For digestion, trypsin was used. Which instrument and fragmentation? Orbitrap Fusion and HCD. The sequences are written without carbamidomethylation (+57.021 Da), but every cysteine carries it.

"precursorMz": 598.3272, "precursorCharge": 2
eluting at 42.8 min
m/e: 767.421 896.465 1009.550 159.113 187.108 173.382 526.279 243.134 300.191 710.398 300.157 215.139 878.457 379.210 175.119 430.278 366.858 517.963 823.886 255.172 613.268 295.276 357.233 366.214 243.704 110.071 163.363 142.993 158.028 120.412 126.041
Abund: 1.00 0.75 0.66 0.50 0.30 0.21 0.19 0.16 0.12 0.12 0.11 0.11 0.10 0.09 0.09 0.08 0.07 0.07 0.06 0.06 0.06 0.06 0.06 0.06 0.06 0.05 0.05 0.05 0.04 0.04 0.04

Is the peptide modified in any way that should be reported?
No, none.

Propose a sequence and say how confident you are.
SVLEGIAFGFR (0.99)

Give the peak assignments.
159.113 [a2], 175.119 [y1], 187.108 [b2], 215.139 [internal LE-CO], 243.134 [internal LE], 300.157 [internal LEG], 300.191 [b3], 379.210 [y3], 526.279 [y4], 710.398 [y6], 767.421 [y7], 878.457 [y8-H2O], 896.465 [y8], 1009.550 [y9]

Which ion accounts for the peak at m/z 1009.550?
Ion y9 is the peak at m/z 1009.550: the last 9 residues (LEGIAFGFR), charge 1+.